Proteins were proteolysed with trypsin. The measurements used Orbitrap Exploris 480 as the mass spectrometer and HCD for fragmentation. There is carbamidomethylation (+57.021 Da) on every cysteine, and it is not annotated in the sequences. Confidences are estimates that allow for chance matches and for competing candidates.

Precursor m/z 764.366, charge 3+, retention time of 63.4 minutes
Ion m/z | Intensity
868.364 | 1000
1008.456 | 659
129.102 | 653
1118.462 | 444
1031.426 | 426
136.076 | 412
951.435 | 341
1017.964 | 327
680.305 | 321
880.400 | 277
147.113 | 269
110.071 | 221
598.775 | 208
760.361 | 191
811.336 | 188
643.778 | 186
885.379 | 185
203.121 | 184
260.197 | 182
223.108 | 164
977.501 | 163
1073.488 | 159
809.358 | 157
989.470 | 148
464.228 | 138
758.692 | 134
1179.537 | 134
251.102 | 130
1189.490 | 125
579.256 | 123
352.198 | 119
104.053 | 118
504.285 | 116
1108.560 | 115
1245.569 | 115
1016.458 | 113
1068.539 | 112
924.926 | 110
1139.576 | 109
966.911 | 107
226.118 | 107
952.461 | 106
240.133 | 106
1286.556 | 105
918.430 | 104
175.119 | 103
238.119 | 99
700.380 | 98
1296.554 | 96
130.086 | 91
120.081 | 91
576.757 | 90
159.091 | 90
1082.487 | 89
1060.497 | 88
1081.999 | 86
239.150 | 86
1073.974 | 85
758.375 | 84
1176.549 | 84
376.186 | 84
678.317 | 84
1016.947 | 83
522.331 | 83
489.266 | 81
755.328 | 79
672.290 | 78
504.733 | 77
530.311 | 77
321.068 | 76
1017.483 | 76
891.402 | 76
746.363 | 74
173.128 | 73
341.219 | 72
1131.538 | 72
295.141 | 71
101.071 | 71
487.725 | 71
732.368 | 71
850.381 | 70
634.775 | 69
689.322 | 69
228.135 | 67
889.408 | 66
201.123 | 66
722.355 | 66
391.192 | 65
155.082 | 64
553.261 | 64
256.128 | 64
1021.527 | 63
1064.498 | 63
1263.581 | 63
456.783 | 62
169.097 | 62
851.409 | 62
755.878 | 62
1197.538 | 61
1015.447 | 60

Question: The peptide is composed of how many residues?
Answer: Length: 19 residues.

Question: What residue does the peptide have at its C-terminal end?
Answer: K = lysine.

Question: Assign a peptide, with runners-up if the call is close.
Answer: KQWAEENEHACSLADYVIK (firm)

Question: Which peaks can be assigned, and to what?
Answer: 129.102 y1-H2O, 136.076 immonium Y, 1017.964 y17 2+, 880.400 y15-H2O 2+, 147.113 y1, 110.071 immonium H, 760.361 y13 2+, 885.379 b15 2+, 260.197 y2, 1073.488 y18-NH3 2+, 758.692 p-NH3 3+, 1068.539 y9, 924.926 y16 2+, 1139.576 y10, 966.911 b16 2+, 240.133 b2-NH3, 130.086 y1-NH3, 120.081 b2-H2O 2+, 576.757 b9 2+, 159.091 immonium W, 1081.999 y18 2+, 239.150 b2-H2O, 522.331 y4, 101.071 immonium Q, 889.408 y15 2+, 1015.447 b8
Further peaks fit a co-eluting peptide: TLHPDNMAAGPASYGMTDTMGR, charge 3, m/z 765.34; its peaks: 175.119 y1, 352.198 b3, 464.228 y4, 579.256 y5, 678.317 b6, 680.305 y6, 809.358 b7, 868.364 y8, 951.435 b9, 1008.456 b10, 1031.426 y9, 1118.462 y10, 1176.549 b12, 1189.490 y11, 1263.581 b13, 1286.556 y12